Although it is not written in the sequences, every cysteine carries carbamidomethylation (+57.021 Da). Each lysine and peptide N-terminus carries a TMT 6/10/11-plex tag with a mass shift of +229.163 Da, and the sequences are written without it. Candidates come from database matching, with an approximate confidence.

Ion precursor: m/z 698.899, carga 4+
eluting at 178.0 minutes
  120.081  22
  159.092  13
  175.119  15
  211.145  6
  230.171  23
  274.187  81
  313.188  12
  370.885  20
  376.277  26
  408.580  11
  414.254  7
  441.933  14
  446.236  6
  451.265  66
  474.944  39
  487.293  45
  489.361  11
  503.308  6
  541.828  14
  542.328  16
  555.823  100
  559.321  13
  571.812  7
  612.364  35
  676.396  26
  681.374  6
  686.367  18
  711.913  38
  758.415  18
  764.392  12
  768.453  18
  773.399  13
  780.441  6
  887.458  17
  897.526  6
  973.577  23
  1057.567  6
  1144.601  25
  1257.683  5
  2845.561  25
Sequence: RFGAQLAHIQALISGIEAQLGDVR
Assignment confidence: confident, 99%
Mods: only the fixed ones; Theoretical neutral mass: 2791.5660 Da; Share of listed intensity explained: 76%; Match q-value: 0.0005; Protein: Keratin, type I cytoskeletal 19 (KRT19, P08727); Position in protein: 330-353; Protein's organism: Homo sapiens; Peptide ends: one end was not made by the enzyme; Stretches of unproven order: R1-A7, G15-I16, A18-Q19, G21-D22
Ions assigned: {"imm(F)": 120.081, "y1": 175.119, "whole tag": 230.171, "y2": 274.187, "int(AQL)": 313.188, "b8^3": 370.885, "b9^3": 408.580, "y4": 446.236, "b10^3": 451.265, "b11^3": 474.944, "b7^2": 487.293, "b8^2": 555.823, "y5": 559.321, "b9^2": 612.364, "b10^2": 676.396, "b11^2": 711.913, "y7": 758.415, "b12^2": 768.453, "y8": 887.458, "b7": 973.577, "y10": 1057.567, "y11": 1144.601, "y12": 1257.683}

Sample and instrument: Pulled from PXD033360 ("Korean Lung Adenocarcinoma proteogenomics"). This sample is of Homo sapiens origin. Sample conditions: material: lung tissue; clinical group: never-smoker lung adenocarcinoma without EGFR or ALK alteration; extract: tryptic peptides, high-pH reversed-phase fraction, global proteome; fraction: 22. Digestion: trypsin. The measurements used Q Exactive as the mass spectrometer and HCD for fragmentation.